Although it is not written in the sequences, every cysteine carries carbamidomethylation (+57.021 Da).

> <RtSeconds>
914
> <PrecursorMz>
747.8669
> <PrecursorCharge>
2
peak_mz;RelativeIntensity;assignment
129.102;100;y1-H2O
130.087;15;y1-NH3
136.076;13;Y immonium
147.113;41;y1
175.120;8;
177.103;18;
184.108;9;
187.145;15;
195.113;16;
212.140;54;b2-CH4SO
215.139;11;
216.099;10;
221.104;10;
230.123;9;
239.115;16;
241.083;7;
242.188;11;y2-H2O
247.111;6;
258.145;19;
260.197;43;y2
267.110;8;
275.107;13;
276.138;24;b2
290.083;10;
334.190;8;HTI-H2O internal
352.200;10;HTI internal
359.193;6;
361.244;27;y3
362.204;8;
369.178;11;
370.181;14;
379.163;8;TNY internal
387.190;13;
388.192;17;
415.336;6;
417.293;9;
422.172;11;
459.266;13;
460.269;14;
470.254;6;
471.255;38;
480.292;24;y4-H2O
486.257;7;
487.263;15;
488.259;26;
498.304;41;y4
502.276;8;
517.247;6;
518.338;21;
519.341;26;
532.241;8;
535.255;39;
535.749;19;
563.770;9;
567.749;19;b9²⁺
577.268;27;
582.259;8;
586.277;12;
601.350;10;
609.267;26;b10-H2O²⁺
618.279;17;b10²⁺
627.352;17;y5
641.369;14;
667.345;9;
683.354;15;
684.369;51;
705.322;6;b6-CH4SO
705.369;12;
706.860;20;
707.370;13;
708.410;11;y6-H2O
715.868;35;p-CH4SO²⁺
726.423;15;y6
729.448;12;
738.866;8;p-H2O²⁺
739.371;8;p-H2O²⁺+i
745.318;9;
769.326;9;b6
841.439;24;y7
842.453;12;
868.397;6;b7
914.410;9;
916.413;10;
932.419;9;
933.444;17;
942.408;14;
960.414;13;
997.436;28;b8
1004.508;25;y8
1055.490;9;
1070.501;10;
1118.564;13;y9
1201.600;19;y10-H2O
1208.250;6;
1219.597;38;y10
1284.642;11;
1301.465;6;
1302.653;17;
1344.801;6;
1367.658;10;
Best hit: KM(+15.99)TNYDVEHTIK
Conf.: 0.99
Other possibilities: none found
PTMs: oxidation on M2; Calculated monoisotopic mass: 1493.7184 Da; Precursor error: +0.5 ppm; Matched intensity: 45%; Cleavages seen: 10 of 11; Taxon: Homo sapiens; Precursor neutral mass: 1493.719 Da; Order not fixed by the main ion series: K1-M2

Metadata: Species of origin: Homo sapiens. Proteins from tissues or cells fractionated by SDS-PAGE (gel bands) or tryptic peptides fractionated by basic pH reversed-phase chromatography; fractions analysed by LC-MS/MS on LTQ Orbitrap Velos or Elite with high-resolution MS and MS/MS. Experimental condition: clinical group: histologically normal; time: adult; material: monocytes; extract: basic reversed-phase peptide fractionation; method: basic reversed-phase fractionation, LTQ Orbitrap Elite; fraction: 23. Spectra were acquired by HCD fragmentation.